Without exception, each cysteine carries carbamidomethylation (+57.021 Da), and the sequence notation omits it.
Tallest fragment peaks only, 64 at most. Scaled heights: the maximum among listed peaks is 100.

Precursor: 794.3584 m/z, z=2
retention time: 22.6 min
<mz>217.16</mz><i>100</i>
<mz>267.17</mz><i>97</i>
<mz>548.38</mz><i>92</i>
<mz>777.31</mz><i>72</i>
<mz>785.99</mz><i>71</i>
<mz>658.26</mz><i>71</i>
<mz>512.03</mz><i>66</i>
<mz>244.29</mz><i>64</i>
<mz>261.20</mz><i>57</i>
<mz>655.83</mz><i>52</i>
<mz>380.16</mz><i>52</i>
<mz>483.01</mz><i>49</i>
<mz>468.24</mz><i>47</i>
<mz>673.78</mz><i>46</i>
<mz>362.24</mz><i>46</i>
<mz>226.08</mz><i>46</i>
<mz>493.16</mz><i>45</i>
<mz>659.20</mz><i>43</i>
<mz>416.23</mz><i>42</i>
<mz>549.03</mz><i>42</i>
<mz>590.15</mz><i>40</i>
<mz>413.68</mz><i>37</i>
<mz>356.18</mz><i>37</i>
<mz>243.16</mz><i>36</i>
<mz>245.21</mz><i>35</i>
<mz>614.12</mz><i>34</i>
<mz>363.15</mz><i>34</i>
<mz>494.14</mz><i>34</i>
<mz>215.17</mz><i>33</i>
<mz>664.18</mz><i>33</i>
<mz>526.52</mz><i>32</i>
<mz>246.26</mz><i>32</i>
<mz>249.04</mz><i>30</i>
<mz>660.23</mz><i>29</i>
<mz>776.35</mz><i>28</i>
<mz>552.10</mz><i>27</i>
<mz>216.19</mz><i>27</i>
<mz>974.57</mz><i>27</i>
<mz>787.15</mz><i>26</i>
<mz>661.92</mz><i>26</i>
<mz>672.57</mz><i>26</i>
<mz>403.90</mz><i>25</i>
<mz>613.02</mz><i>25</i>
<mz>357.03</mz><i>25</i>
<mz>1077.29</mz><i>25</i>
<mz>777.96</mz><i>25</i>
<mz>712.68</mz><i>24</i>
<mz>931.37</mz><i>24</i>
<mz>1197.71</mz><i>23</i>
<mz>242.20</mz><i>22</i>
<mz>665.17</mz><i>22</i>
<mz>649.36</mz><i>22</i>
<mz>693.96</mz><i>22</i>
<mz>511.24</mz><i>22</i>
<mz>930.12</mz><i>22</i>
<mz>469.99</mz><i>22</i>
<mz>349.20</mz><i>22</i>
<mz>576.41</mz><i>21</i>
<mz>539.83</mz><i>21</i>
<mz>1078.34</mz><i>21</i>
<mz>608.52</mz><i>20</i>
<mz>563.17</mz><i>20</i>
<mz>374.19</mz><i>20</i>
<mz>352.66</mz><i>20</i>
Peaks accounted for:
m/z 217.16: a2
m/z 243.16: y2-H2O
m/z 261.20: y2
m/z 356.18: b3-H2O
m/z 362.24: y3
m/z 374.19: b3
m/z 493.16: y4 or b4-H2O
m/z 511.24: b4
m/z 548.38: b9++
m/z 658.26: b5
m/z 664.18: y6 or b11++
m/z 672.57: y11++
m/z 776.35: y7-NH3
Putative IDs: {"MLEHFHEGNMTNK": "99%"}
Mods: none | Monoisotopic mass: 1586.6970 Da | Error: +3.3 ppm | Share of listed intensity explained: 26% | Bonds covered: 7 of 12 | Protein's organism: Bacillus subtilis

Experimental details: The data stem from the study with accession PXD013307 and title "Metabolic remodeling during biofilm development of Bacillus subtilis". Species sampled: Bacillus subtilis subsp. subtilis NCIB 3610 = ATCC 6051 = DSM 10. Recorded for this sample: strain: NCIB 3610; material: pellicle biofilm cells; time: 32 h. Proteolytic enzyme: trypsin. Peptides were fragmented with HCD. Fragment masses are of low resolution, good to about 0.5 m/z.